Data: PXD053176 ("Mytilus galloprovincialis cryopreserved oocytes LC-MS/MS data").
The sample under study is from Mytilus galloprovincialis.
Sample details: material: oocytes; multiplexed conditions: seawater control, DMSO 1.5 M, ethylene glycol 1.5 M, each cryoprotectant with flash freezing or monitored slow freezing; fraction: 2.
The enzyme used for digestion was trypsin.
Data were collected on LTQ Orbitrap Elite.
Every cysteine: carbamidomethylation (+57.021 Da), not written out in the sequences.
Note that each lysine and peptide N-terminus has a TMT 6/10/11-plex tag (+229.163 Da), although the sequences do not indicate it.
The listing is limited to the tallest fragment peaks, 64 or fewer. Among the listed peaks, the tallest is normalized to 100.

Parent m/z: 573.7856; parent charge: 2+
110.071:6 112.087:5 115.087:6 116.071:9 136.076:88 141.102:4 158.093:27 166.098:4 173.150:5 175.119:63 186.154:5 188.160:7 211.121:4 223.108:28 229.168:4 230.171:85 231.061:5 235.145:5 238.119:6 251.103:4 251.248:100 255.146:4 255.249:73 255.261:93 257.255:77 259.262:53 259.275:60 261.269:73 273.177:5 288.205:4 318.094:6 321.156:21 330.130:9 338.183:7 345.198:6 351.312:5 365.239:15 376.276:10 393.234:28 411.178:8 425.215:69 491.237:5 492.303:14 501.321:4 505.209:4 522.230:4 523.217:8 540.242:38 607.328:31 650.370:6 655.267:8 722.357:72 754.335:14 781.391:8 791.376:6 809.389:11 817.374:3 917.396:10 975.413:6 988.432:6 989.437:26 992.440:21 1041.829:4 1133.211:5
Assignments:
- 175.119: y1 +R
- 338.183: y2 +Y
- 425.215: y3 +S
- 540.242: y4 +D
- 655.267: y5 +D
- 754.335: y6 +V
- 393.234: b1 +Y
- 492.303: b2 +V
- 607.328: b3 +D
- 722.357: b4 +D
- 809.389: b5 +S
- 158.093: y1-NH3
- 321.156: y2-NH3
- 522.230: y4-H2O
- 523.217: y4-NH3
- 791.376: b5-H2O
- 365.239: a1
- 781.391: a5
- 318.094: int. DDS
- 330.130: int. VDD
- 112.087: immonium R-NH3
- 136.076: immonium Y
- 230.171: tag ion
Sequence: YVDDSYR
Certainty: secure
Modified residues: only the fixed ones | Molecular formula: C48[13C]4H76N11[15N]O17 | Monoisotopic mass: 1145.5556 Da | Explained intensity: 45% | Backbone bonds with an ion: 6 of 6 | From protein: Hemicentin (MGAL_10B047027, A0A8B6FU41) | Organism: Mytilus galloprovincialis | Neutral mass: 1145.557 Da